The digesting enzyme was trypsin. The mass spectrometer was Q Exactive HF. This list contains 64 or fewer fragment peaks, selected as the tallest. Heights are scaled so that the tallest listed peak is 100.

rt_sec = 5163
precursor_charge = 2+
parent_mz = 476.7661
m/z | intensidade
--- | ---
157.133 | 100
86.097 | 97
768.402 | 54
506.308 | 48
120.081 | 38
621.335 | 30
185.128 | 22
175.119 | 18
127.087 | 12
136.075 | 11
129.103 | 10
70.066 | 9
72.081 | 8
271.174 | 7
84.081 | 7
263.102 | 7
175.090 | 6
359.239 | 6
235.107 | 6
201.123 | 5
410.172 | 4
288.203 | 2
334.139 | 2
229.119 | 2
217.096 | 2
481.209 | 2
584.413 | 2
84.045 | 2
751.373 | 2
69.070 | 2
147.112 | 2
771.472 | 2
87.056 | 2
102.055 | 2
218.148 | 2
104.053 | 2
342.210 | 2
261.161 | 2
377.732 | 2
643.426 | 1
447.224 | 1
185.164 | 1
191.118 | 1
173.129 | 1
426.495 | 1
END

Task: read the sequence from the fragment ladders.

Since the precursor at m/z 476.7661 has charge 2+, its neutral mass is 951.518 Da.

Starting from water plus a proton (19.018), the y series reads from the C-terminus:
y1 175.119: +156.101 = R
y2 288.203: +113.084 = L/I
y3 359.239: +71.036 = A
y4 506.308: +147.069 = F
y5 621.335: +115.027 = D
y6 768.402: +147.067 = F
From the end of the y ladder to the whole peptide (MH+): 184.12 = tentatively A + L/I, order unknown

The b series is read from the N-terminus and starts from a proton (1.007):
b2 185.128: +184.121 = tentatively A + L/I, order unknown
b4 447.224: +262.096 = tentatively D + F, or M + M, order unknown

Reading, N- to C-terminus: <gap 184.121>FDFALR (unresolved stretches are given as masses). L stands for leucine or isoleucine, which have the same mass.

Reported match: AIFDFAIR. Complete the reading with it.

AI weighs 184.121, for the gap of 184.121.
Calculated mass 951.518 Da; observed 951.518 Da.

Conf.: 99%
What each peak is: immonium L/I 86.097, immonium F 120.081, a2 157.133, y1 175.119, b2 185.128, internal-FD-28 235.107, internal-IF 261.161, internal-FD 263.102, y2-17 271.174, y2 288.203, internal-DFA 334.139, y3-17 342.210, y3 359.239, internal-FDF 410.172, b4 447.224, internal-FDFA 481.209, y4 506.308, y5 621.335, y6-17 751.373, y6 768.402